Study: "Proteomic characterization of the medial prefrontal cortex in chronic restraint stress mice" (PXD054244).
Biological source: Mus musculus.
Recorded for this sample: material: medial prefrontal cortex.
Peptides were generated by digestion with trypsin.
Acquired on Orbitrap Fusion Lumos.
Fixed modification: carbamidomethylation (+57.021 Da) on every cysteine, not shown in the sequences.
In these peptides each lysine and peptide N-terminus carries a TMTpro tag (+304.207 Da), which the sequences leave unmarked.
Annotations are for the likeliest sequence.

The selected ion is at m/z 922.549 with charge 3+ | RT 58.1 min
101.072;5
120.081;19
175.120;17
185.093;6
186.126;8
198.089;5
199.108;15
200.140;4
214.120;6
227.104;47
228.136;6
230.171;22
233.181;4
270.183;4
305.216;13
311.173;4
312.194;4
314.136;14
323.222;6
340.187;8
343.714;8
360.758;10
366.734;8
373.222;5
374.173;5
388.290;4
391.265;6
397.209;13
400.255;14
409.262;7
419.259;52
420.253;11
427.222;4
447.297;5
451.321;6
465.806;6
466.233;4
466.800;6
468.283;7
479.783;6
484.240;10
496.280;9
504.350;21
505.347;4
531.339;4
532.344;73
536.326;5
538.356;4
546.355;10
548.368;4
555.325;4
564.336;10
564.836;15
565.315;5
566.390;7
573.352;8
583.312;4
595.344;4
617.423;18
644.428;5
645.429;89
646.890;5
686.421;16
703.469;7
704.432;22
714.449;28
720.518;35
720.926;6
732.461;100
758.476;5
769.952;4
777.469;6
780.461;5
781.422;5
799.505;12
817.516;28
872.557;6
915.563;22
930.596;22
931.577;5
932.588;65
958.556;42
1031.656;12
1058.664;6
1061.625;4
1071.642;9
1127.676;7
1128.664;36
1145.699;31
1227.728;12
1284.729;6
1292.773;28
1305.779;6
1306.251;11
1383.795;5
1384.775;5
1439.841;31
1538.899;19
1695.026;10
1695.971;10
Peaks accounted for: 175.120 [y1 +R] | 360.758 [y3++ +KL] | 932.588 [y5 +PD] | 466.800 [y5++] | 1031.656 [y6 +V] | 1145.699 [y7 +N] | 573.352 [y7++] | 1292.773 [y8 +F] | 646.890 [y8++] | 1439.841 [y9 +F] | 1538.899 [y10 +V] | 769.952 [y10++] | 419.259 [b1 +N] | 532.344 [b2 +L] | 645.429 [b3 +I] | 732.461 [b4 +S] | 958.556 [b6 +PE] | 1071.642 [b7 +L] | 1128.664 [b8 +G] | 1227.728 [b9 +V] | 409.262 [y4-H2O++] | 915.563 [y5-NH3] | 564.836 [y7-NH3++] | 714.449 [b4-H2O] | 391.265 [a1] | 504.350 [a2] | 185.093 [int. SP] | 186.126 [int. NV-CO] | 199.108 [int. PE-CO] | 214.120 [int. NV] | 227.104 [int. PE] | 270.183 [int. LGV] | 311.173 [int. NVP] | 314.136 [int. SPE] | 340.187 [int. PEL] | 397.209 [int. PELG] | 427.222 [int. ISPE] | 496.280 [int. PELGV] | 595.344 [int. PELGVV] | 758.476 [int. PDKL] | 120.081 [immonium F] | 305.216 [cleaved tag]
Putative peptide: NLISPELGVVFFNVPDKLR
Certainty: secure
Lower-ranked matches: nothing close
Share of listed intensity explained: 66%
Cleavages seen: 15 of 18
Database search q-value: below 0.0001
Stretches of unproven order: P5-E6, P15-D16, K17-L18